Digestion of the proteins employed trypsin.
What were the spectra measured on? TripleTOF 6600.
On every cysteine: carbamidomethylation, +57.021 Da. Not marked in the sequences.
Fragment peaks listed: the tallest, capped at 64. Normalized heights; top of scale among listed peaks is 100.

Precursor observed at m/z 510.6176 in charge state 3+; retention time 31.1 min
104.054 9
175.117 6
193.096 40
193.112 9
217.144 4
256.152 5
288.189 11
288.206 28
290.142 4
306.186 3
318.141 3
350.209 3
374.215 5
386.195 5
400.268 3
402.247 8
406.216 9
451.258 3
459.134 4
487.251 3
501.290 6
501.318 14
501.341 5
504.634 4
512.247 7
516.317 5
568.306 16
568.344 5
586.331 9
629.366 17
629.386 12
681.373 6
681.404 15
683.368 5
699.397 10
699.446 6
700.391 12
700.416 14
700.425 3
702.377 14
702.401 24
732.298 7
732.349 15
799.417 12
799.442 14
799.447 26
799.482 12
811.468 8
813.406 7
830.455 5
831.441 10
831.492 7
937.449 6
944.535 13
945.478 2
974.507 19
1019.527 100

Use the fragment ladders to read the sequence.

A neutral mass of 1528.831 Da follows from the precursor at m/z 510.6176 with charge 3+.

The y-ion series, read from the C-terminus, with a start of 19.018 (water plus a proton):
y1 175.117: +156.099 = R
y2 288.206: +113.089 = L/I
y3 402.247: +114.041 = N
y4 501.318: +99.071 = V
y5 629.366: +128.048 = Q
y6 700.416: +71.050 = A
y7 831.441: +131.025 = M
y8 944.535: +113.094 = L/I
Delta mass, final y ion to intact peptide (MH+): 585.30 = an unassigned stretch

Start at 1.007 (a proton) and follow the b series from the N-terminus:
b ion 487.251: +486.244 = an unassigned stretch
b ion 586.331: +99.080 = V
b ion 699.397: +113.066 = L/I
b ion 830.455: +131.058 = M

These steps get as far as <gap 486.244>VLMAQVNLR, leaving the gaps open. Leu and Ile weigh the same, so both are written L.

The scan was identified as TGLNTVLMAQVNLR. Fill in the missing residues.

486.244: TGLNT, 486.244 by calculation
Total: 1528.840 Da calculated, 1528.831 Da from the precursor.

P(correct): 99%
Ion assignments:
- y1, 175.12
- y2, 288.21
- y3, 402.25
- y4, 501.32
- y5, 629.37
- y6, 700.42
- y7, 831.44
- y8, 944.54
- b5, 487.25
- b6, 586.33
- b7, 699.40
- b8, 830.46
- y3-NH3++, 193.11
- b6-H2O, 568.31
- b7-H2O, 681.40
- b8-NH3, 813.41
- imm M, 104.05